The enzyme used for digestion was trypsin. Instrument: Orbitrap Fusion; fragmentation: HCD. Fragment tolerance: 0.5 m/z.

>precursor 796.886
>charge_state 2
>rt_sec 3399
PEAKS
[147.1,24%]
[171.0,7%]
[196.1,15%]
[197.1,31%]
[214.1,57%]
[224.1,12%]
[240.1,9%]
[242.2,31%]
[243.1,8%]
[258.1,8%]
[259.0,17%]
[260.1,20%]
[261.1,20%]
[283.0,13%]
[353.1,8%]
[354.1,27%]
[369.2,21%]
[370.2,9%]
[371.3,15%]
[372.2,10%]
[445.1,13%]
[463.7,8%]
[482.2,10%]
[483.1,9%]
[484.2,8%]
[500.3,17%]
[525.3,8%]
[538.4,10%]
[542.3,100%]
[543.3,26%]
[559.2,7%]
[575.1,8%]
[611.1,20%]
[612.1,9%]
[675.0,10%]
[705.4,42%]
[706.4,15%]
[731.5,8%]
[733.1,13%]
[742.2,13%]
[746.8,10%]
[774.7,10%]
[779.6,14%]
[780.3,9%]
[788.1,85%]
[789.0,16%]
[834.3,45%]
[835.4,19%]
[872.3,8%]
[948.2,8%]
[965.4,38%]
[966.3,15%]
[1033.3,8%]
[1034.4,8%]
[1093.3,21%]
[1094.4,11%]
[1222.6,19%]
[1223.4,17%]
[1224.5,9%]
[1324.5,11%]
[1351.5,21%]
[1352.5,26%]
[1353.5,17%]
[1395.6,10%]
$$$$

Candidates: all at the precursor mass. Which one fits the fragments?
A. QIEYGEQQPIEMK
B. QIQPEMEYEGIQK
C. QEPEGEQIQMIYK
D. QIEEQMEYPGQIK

The answer is D.

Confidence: secure
Fragment ions: [(147.1, "y1"), (260.1, "y2"), (445.1, "y4"), (542.3, "y5"), (705.4, "y6"), (834.3, "y7"), (965.4, "y8"), (1093.3, "y9"), (1222.6, "y10"), (1351.5, "y11"), (733.1, "y12^2+"), (242.2, "b2"), (371.3, "b3"), (500.3, "b4"), (525.3, "y5-NH3"), (224.1, "b2-H2O"), (354.1, "b3-NH3"), (482.2, "b4-H2O"), (611.1, "b5-NH3"), (742.2, "b6-NH3"), (1033.3, "b8-H2O"), (1034.4, "b8-NH3"), (214.1, "a2"), (731.5, "a6"), (788.1, "precursor-H2O^2+"), (543.3, "y5 13C"), (612.1, "b5-NH3 13C"), (706.4, "y6 13C"), (835.4, "y7 13C"), (966.3, "y8 13C"), (1094.4, "y9 13C"), (1223.4, "y10 13C")]